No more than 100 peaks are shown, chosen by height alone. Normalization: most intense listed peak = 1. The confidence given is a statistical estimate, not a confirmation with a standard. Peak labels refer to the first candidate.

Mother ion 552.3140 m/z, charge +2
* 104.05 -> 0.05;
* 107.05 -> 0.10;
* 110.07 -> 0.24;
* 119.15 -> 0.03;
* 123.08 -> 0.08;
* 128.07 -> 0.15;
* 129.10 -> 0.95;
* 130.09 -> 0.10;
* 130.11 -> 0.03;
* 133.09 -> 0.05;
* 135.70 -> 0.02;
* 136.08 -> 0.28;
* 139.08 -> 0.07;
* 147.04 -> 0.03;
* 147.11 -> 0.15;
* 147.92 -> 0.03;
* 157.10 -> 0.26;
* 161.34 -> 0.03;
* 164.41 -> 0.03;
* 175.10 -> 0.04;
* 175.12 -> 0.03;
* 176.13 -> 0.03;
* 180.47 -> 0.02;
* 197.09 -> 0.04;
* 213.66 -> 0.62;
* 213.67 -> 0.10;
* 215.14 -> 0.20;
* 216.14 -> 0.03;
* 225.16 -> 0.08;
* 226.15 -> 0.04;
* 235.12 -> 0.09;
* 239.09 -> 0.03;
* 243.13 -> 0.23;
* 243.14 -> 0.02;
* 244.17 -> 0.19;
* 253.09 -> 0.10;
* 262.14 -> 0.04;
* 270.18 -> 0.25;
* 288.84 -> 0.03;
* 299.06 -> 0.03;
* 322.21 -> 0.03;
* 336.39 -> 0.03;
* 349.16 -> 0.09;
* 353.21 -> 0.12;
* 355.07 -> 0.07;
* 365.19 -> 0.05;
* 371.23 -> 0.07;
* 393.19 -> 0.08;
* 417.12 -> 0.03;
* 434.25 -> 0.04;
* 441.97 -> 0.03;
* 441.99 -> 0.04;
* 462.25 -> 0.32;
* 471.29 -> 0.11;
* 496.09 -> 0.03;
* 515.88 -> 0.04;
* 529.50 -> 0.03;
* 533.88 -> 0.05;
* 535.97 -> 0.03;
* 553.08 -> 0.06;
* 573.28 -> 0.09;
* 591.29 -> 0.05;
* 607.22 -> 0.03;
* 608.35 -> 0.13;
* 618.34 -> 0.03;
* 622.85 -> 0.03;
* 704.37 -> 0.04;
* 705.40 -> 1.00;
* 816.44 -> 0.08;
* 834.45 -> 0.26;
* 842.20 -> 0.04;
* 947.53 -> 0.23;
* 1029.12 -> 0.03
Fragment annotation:
- 147.11: y1 +K
- 244.17: y2 +P
- 471.29: y4 +NL
- 608.35: y5 +H
- 705.40: y6 +P
- 353.21: y6++
- 834.45: y7 +E
- 947.53: y8 +I
- 157.10: b2 +GV
- 270.18: b3 +I
- 130.09: y1-NH3
- 226.15: y2-H2O
- 816.44: y7-H2O
- 129.10: a2
- 215.14: internal IE-CO
- 235.12: internal PH
- 243.13: internal IE
- 349.16: internal PHN
- 365.19: internal HNL
- 462.25: internal PHNL
- 110.07: Imm-H
- 130.11: a2 13C
- 216.14: internal IE-CO 13C
Candidates:
1) GVIEPHNLPK (near certain, 99%)
Modified residues: none; Precursor mass error: -0.0 ppm; Intensity explained: 62%; Cleavages seen: 7 of 9; Protein: NAD(P)H-quinone oxidoreductase subunit I (ndhI, P26525); Residues: 168-177; Species: Synechocystis sp.; Residues whose order the peaks leave open: G1-V2, N7-L8

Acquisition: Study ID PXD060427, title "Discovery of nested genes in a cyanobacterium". Taxon: Synechocystis sp. PCC 6803. High-density culture, rhamnose induction 24 h, bead lysis, DDM solubilisation, anti-FLAG M2 co-IP, FLAG peptide elution; Lys-C/trypsin digestion, StageTip cleanup; EASY-nLC 1200 C18 36 min gradient, Q Exactive HF DDA top7 HCD. Sample conditions: strain: PCC 6803 wild type; material: cells; genotype: wild type carrying rhamnose-inducible FLAG-tagged protein plasmid; medium: CD medium, high-density cultivation; time: 24 h after rhamnose induction; extract: anti-FLAG co-immunoprecipitation eluate. The digesting enzyme was trypsin. The measurements were made on Q Exactive HF. Peaks come from MaxQuant's processed lists, in which most multiply charged fragments are given as 1+.